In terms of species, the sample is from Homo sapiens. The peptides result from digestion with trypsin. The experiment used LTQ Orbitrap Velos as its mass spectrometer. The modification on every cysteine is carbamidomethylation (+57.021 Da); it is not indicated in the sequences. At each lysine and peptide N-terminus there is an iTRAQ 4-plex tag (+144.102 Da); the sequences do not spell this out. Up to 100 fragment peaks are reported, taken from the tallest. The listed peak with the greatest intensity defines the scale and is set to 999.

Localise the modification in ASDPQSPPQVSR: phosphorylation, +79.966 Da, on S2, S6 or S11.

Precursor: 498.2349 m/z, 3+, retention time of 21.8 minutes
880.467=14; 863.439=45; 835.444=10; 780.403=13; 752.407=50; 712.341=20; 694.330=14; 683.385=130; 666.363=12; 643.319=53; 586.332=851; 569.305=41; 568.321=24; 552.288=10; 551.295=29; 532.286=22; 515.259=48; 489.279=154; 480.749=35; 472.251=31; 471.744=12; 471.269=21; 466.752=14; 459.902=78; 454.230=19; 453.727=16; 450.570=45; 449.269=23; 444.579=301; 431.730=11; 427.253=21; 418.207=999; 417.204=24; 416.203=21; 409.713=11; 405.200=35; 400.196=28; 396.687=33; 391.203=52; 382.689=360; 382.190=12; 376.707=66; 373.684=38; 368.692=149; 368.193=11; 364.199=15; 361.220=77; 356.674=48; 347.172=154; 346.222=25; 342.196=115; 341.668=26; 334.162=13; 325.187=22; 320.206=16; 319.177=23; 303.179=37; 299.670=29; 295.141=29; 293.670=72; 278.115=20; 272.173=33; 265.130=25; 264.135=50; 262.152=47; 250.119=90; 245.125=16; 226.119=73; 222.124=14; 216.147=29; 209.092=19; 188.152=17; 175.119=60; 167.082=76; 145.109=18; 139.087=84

It sits on S6: ASDPQS[Phospho]PPQVSR. Compatible with b3 at 418.207, b4 at 515.259 and b5 at 643.319: S6. Not compatible: S2. y6++ at 342.196, y5 at 586.332 and y6 at 683.385: consistent with S6, not with S11.

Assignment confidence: confident, 99%
Interpreted peaks: 145.109: intact tag, 175.119: y1, 188.152: a1, 216.147: b1, 226.119: internal-PQ, 245.125: y2-NH3, 262.152: y2, 293.670: y5++, 303.179: b2, 325.187: internal-PQV, 342.196: y6++, 361.220: y3, 376.707: y7-H3PO4++, 400.196: b3-H2O, 418.207: b3, 471.269: y4-H2O, 472.251: y4-NH3, 489.279: y4, 515.259: b4, 568.321: y5-H2O, 569.305: y5-NH3, 586.332: y5, 643.319: b5, 666.363: y6-NH3, 683.385: y6, 712.341: b6-H3PO4, 752.407: y7-H3PO4, 880.467: y8-H3PO4